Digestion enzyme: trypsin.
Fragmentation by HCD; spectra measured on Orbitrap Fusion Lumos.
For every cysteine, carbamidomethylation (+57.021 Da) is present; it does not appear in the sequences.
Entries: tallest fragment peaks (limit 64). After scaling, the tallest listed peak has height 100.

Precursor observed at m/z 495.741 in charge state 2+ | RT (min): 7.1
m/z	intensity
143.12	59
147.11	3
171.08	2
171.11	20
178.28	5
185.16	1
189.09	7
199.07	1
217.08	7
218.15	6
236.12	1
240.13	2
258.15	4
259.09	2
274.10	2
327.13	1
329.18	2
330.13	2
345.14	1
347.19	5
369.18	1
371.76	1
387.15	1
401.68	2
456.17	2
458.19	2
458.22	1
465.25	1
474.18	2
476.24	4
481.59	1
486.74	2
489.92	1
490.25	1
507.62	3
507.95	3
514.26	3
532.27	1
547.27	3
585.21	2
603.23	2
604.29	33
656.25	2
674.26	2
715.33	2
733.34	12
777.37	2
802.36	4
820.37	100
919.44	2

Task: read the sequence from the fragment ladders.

Precursor (2+) at m/z 495.741: neutral mass 989.467 Da.

y-ion ladder, read starting at the C-terminus, from H2O plus a proton (19.018):
y1 147.11: +128.09 = K
y2 218.15: +71.04 = A
y3 347.19: +129.04 = E
y4 476.24: +129.05 = E
y5 547.27: +71.03 = A
y6 604.29: +57.02 = G
y7 733.34: +129.05 = E
y8 820.37: +87.03 = S
y9 919.44: +99.07 = V
Subtracting the last y ion from MH+: 71.03 = A

Series: b; read from: N-terminus; start: a proton (1.007):
b2 171.11: +170.10 = possibly A + V, or G + L/I (order not shown)
b3 258.15: +87.04 = S

The match is the peptide AVSEGAEEAK. Its calculated mass is 989.467 Da.

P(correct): 99%
Fragment assignments: a2 at 143.12; y1 at 147.11; b2 at 171.11; int SE-CO at 189.09; int SE-H2O at 199.07; int SE at 217.08; y2 at 218.15; b3-H2O at 240.13; b3 at 258.15; int EE at 259.09; int SEG at 274.10; y3-H2O at 329.18; int AEE at 330.13; int SEGA at 345.14; y3 at 347.19; b4-H2O at 369.18; int EGAE at 387.15; y8-H2O^2+ at 401.68; y4-H2O at 458.22; y4 at 476.24; precursor-H2O^2+ at 486.74; y5 at 547.27; y6 at 604.29; y7-H2O at 715.33; y7 at 733.34; y8-H2O at 802.36; y8 at 820.37; y9 at 919.44